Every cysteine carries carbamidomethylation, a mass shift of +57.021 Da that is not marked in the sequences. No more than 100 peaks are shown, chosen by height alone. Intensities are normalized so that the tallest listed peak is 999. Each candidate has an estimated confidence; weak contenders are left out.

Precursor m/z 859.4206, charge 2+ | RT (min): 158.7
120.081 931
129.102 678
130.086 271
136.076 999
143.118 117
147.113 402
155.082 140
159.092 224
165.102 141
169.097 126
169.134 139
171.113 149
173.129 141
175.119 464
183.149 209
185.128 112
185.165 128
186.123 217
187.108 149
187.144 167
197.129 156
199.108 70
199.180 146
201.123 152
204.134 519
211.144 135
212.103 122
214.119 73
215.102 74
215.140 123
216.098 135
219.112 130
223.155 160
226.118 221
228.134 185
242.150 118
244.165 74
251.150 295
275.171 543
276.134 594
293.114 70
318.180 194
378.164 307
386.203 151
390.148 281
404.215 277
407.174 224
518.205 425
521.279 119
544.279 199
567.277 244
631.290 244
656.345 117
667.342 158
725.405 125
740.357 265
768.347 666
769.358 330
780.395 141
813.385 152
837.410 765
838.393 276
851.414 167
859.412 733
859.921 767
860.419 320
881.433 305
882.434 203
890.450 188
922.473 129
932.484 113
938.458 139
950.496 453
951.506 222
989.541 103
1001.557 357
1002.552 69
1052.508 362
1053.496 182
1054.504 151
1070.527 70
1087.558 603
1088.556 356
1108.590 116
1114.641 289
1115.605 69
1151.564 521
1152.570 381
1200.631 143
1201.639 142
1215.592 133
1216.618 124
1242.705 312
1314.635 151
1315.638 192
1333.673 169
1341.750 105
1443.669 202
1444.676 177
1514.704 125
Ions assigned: 147.113: y1, 204.134: y2, 275.171: y3, 404.215: y4, 567.277: y5, 780.395: y7, 837.410: y8, 950.496: y9, 1087.558: y10, 544.279: y10²⁺, 1200.631: y11, 390.148: b3, 518.205: b4, 631.290: b5, 768.347: b6, 881.433: b7, 938.458: b8, 1052.508: b9, 1151.564: b10, 1314.635: b11, 1443.669: b12, 1514.704: b13, 129.102: y1-H2O, 130.086: y1-NH3, 186.123: y2-H2O, 187.108: y2-NH3, 386.203: y4-H2O, 932.484: y9-H2O, 1070.527: y10-NH3, 656.345: y12-NH3²⁺, 740.357: a6, 143.118: internal IG-CO, 171.113: internal IG, 214.119: internal NV, 223.155: internal LH-CO, 242.150: internal QL, 251.150: internal LH, 276.134: internal FQ, 293.114: internal YE, 407.174: internal MFQ, 120.081: imm(F), 136.076: imm(Y), 882.434: b7 iso1, 951.506: y9 iso1, 1088.556: y10 iso1, 1152.570: b10 iso1, 1201.639: y11 iso1, 1315.638: b11 iso1, 1444.676: b12 iso1
Proposed sequence: (pyro)-QMFQLHIGNVYEAGK, probability 0.99
Calculated mass: 1716.8294 Da
Protein match: HAUS augmin-like complex subunit 6 (HAUS6, Q7Z4H7)
Position in protein: 287-301
Precursor neutral mass: 1716.827 Da
Order not shown by the fragments: Q1-F3

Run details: Organism: Homo sapiens. Sample details: run type: fraction series; strain: HEK293; material: cells; dose: 250 µg peptide; fraction: 06. Cleavage enzyme: trypsin. The data were collected using HCD fragmentation.